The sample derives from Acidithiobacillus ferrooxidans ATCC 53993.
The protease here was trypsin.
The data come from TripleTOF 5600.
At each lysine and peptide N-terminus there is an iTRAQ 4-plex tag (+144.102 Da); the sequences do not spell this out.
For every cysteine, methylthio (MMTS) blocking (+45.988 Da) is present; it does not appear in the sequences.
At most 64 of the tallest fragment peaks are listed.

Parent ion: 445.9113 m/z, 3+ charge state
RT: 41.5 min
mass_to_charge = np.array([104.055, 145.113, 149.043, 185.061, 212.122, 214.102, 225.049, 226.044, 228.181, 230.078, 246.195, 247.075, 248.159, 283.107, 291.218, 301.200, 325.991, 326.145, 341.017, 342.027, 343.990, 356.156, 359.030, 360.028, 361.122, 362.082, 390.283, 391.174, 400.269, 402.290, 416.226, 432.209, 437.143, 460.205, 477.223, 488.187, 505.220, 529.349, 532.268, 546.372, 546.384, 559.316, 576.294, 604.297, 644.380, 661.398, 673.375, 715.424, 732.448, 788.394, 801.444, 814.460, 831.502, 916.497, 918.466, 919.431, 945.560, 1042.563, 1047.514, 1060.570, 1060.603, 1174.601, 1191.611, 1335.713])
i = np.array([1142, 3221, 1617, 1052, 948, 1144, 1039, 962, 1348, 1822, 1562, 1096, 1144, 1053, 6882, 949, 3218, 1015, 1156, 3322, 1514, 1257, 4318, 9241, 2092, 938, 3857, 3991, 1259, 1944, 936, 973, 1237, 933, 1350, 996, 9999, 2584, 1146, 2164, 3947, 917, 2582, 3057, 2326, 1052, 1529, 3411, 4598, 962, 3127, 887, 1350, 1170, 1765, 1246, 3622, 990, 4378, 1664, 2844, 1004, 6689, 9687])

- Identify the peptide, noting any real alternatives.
  MDNVADRVK, almost certain

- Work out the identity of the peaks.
  505.220 b3, 291.218 y1, 732.448 y5, 391.174 b2, 546.384 y3, 390.283 y2, 945.560 y7, 715.424 y5-17, 604.297 b4, 1060.603 y8, 529.349 y3-17, 576.294 a4, 644.380 y4-17, 477.223 a3, 831.502 y6, 248.159 a1, 104.055 immonium M, 488.187 b3-17, 1042.563 y8-18

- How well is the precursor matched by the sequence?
  Calculated m/z: 445.9146; error: -7.4 ppm.

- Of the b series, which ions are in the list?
  b2, b3 and b4.

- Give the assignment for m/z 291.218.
  m/z 291.218 corresponds to y1, i.e. the last residue (K), charge 1+.